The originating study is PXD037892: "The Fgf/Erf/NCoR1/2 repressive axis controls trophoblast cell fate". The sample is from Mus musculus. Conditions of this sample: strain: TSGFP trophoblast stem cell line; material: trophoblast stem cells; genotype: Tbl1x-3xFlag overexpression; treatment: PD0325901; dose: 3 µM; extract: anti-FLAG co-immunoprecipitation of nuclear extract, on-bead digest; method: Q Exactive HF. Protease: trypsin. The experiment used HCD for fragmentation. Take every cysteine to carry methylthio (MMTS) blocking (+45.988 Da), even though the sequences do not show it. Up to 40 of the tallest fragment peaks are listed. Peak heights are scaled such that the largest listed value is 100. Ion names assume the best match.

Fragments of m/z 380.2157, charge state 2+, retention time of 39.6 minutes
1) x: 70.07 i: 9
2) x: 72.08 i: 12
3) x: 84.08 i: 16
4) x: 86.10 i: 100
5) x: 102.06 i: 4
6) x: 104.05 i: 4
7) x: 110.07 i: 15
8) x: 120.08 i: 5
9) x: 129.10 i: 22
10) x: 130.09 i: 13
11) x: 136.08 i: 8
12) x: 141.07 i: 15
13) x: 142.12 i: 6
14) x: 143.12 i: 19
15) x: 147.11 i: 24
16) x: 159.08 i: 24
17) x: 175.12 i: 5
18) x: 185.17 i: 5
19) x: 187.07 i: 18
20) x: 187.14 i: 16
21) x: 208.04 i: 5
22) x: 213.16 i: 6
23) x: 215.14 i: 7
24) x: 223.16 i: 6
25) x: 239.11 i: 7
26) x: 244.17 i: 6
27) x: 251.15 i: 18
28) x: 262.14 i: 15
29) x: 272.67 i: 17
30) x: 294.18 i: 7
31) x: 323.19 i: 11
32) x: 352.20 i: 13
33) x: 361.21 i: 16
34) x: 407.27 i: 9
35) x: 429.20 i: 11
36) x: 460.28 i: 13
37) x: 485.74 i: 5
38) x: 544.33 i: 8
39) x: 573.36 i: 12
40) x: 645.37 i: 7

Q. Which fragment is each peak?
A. 86.10 (L/I immonium) | 159.08 (a2) | 147.11 (y1) | 129.10 (y1-H2O) | 187.07 (b2) | 84.08 (K-NH3 immonium) | 361.21 (y3) | 262.14 (y2) | 130.09 (y1-NH3) | 460.28 (y4) | 573.36 (y5) | 72.08 (V immonium) | 213.16 (LV internal) | 185.17 (LV-CO internal) | 102.06 (E immonium)

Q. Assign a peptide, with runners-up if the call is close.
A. GELVVDK
Reliability: firm, 98%

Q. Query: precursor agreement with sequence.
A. The m/z should be 380.2160 in theory, so the error is -0.8 ppm.

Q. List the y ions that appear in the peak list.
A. y1, y2, y3, y4 and y5.

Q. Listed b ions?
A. b2.